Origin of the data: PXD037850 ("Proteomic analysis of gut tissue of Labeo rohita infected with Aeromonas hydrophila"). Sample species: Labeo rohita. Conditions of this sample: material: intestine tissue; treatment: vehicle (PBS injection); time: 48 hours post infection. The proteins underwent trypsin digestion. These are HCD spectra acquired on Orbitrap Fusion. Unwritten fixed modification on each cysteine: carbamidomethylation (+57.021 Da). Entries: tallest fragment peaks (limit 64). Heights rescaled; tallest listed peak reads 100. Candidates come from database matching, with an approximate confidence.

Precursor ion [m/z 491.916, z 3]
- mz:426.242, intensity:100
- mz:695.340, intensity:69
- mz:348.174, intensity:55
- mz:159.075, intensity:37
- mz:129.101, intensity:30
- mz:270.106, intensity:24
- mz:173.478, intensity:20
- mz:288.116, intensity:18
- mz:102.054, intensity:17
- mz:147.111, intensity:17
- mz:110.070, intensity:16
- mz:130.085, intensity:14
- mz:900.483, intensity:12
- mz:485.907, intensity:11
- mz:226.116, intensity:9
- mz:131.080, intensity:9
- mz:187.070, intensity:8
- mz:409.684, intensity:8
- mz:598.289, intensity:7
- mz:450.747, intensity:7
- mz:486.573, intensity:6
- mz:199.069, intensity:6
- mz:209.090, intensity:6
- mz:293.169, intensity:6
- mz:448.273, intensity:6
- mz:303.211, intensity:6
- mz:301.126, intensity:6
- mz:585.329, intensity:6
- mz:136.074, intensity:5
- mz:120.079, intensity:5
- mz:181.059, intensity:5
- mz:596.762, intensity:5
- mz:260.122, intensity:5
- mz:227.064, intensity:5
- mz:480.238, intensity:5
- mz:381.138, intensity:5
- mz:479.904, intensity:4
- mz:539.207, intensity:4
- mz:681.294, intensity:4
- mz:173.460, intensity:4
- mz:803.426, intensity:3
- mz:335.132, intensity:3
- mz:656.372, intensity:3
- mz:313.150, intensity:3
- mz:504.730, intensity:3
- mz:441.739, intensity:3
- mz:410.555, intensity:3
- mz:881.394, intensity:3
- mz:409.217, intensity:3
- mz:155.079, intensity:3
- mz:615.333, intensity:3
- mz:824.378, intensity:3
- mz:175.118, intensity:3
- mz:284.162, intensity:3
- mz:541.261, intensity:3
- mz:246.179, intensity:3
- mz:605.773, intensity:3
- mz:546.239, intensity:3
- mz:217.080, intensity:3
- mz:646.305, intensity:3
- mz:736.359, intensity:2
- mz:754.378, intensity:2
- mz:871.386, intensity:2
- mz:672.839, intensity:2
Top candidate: EDSNKPFAHTTVK
Estimated confidence: 99%
Modifications: none; Theoretical neutral mass: 1472.7260 Da; Explained intensity: 29%; Cleavages seen: 9 of 12; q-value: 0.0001; Measured neutral mass: 1472.726 Da
Matched peaks:
a1	102.054
Imm-H	110.070
Imm-F	120.079
y1-H2O	129.101
y1-NH3	130.085
y1	147.111
a2	217.080
b2-H2O	227.064
y2	246.179
y5-H2O^2+	284.162
y5^2+	293.169
b7^2+	409.684
y11^3+	410.555
y8-H2O^2+	441.739
y4	448.273
y8^2+	450.747
prec-H2O^3+	485.907
b9-H2O^2+	504.730
y5	585.329
b11-H2O^2+	605.773
y11^2+	615.333
y6	656.372
y12^2+	672.839
y7	803.426
b8-H2O	871.386
y8	900.483
Likely also present: TGEPGDPGPR (2+, m/z 491.73): b2 159.075, y1 175.118, b3 288.116, y4 426.242, y6 598.289, y7 695.340, y8 824.378